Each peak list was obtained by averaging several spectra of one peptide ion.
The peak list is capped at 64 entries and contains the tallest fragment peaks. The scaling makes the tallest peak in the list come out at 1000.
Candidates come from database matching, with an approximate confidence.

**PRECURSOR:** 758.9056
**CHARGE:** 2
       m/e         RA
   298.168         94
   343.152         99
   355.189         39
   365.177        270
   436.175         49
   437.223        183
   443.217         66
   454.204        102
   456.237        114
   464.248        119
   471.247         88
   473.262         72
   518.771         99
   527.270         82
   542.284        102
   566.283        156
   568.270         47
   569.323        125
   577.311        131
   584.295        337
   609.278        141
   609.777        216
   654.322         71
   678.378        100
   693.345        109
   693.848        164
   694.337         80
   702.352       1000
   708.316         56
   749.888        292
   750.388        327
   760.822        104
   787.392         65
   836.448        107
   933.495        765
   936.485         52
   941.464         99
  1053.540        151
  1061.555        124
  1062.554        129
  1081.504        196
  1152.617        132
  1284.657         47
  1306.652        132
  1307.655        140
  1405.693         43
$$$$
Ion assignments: 365.177 y3 +MSK | 464.248 y4 +V | 678.378 y6 +TL | 836.448 y8 +GT | 933.495 y9 +P | 1061.555 y10 +Q | 1306.652 y13 +SGT | 702.352 y14^2 +P | 298.168 b3 +IPS | 355.189 b4 +G | 456.237 b5 +T | 584.295 b6 +Q | 1053.540 b11 | 1152.617 b12 +V | 693.345 y14-H2O^2 | 693.848 y14-NH3^2 | 566.283 b6-H2O | 749.888 precursor-H2O^2 | 750.388 precursor-NH3^2 | 343.152 internal PSGT | 568.270 internal PSGTQP | 569.323 internal PGTTLV | 1062.554 y10 isotope | 1307.655 y13 isotope
Candidate: IPSGTQPGTTLVMSK, 0.99
Modifications: none
Elemental formula: C65H113N17O22S
Calculated mass: 1515.7967 Da
Bonds covered: 10 of 14
Order not fixed by the main ion series: G8-T9, T10-L11, M13-K15

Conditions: The sample originates from Zea mays. Frag. method: CID.